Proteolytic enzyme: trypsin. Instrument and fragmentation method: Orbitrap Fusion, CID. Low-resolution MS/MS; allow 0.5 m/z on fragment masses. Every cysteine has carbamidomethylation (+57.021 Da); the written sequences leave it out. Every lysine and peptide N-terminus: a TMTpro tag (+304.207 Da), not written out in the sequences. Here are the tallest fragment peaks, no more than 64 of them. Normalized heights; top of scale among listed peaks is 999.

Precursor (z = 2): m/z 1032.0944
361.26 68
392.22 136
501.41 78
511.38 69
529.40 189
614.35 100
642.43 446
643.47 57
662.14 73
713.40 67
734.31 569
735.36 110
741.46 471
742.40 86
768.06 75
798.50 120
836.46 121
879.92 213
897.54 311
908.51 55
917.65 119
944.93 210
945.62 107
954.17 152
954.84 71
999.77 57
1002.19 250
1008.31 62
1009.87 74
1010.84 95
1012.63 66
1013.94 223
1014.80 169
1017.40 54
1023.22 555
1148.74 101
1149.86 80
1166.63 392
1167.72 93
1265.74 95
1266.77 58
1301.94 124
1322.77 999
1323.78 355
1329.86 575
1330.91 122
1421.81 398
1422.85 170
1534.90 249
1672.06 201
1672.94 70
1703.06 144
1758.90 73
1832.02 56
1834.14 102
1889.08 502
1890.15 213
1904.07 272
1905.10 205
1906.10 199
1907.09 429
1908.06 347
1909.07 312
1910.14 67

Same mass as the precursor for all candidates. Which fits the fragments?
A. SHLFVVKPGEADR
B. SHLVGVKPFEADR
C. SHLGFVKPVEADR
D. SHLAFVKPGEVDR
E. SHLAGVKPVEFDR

Choose B, SHLVGVKPFEADR. The matched b and y ions number 12 for A, 21 for B, 13 for C, 11 for D and 12 for E.

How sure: secure, 99%
Explained peaks: 361.26 [y3 +ADR]; 734.31 [y6 +PFE]; 1166.63 [y7 +K]; 1265.74 [y8 +V]; 1322.77 [y9 +G]; 662.14 [y9^2+]; 1421.81 [y10 +V]; 1534.90 [y11 +L]; 768.06 [y11^2+]; 1672.06 [y12 +H]; 836.46 [y12^2+]; 392.22 [b1 +S]; 529.40 [b2 +H]; 642.43 [b3 +L]; 741.46 [b4 +V]; 798.50 [b5 +G]; 897.54 [b6 +V]; 1329.86 [b7 +K]; 1703.06 [b10 +PFE]; 1889.08 [b12 +AD]; 1148.74 [y7-H2O]; 511.38 [b2-H2O]; 501.41 [a2]; 614.35 [a3]; 713.40 [a4]; 1023.22 [p-H2O^2+]; 643.47 [b3 iso1]; 735.36 [y6 iso1]; 742.40 [b4 iso1]; 1149.86 [y7-H2O iso1]; 1167.72 [y7 iso1]; 1266.77 [y8 iso1]; 1323.78 [y9 iso1]; 1330.91 [b7 iso1]; 1422.85 [y10 iso1]; 1672.94 [y12 iso1]; 1890.15 [b12 iso1]